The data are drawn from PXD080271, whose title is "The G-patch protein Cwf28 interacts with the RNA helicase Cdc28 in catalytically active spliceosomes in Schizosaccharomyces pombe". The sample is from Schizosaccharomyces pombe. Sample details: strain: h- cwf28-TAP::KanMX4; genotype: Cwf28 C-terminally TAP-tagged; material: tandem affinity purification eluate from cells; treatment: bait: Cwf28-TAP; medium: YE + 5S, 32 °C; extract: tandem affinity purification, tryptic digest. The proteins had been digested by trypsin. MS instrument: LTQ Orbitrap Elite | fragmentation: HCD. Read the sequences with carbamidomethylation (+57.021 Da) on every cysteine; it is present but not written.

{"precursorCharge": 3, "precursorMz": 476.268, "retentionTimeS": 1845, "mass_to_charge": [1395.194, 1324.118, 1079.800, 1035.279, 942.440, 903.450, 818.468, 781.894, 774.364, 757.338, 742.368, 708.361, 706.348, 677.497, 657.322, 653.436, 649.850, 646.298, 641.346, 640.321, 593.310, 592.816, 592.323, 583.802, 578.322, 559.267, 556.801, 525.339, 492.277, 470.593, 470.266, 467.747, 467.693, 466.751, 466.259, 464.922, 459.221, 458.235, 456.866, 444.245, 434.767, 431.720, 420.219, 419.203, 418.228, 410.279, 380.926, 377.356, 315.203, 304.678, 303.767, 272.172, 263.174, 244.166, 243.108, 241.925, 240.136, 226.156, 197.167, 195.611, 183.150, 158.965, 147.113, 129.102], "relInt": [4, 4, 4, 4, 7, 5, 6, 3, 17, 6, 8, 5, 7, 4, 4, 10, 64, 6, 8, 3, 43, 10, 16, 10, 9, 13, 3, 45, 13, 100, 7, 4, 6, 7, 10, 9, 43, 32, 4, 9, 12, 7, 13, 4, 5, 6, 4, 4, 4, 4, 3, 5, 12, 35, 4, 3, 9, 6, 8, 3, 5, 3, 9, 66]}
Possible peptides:
  KLSDDSQKPLAPK: 0.99
Modifications: none; Calculated mass: 1425.7827 Da; Explained intensity: 70%; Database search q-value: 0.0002
Annotation: 129.102 [y1-H2O]; 147.113 [y1]; 226.156 [y2-H2O]; 244.166 [y2]; 263.174 [y5^2+]; 315.203 [y3]; 410.279 [y4-H2O]; 434.767 [y8^2+]; 444.245 [b4]; 459.221 [int DSQK]; 470.266 [prec-H2O^3+]; 470.593 [prec-NH3^3+]; 492.277 [y9^2+]; 525.339 [y5]; 556.801 [b10^2+]; 559.267 [b5]; 583.802 [b11-NH3^2+]; 592.323 [b11^2+]; 593.310 [y11^2+]; 641.346 [y12-NH3^2+]; 646.298 [b6]; 649.850 [y12^2+]; 653.436 [y6]; 757.338 [b7-NH3]; 774.364 [b7]